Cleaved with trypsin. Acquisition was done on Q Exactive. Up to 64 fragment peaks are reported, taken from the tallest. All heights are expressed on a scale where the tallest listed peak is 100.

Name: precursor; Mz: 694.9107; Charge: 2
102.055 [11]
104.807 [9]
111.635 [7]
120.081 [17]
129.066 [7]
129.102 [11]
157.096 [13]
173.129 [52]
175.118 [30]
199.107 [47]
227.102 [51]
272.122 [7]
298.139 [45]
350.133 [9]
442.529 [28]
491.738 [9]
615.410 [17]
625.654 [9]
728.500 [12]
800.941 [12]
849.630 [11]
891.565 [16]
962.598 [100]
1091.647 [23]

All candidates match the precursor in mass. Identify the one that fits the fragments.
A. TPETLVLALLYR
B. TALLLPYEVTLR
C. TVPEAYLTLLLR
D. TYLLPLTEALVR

It's C: TVPEAYLTLLLR. Looking at matched b and y ions, we get 2 for A, 1 for B, 6 for C and 1 for D.

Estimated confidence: 0.98
Explained peaks:
- 175.12: y1
- 615.41: y5
- 728.50: y6
- 891.57: y7
- 962.60: y8
- 1091.65: y9
- 173.13: a2
- 199.11: int(PE-CO)
- 227.10: int(PE)
- 298.14: int(PEA)
- 102.06: E immonium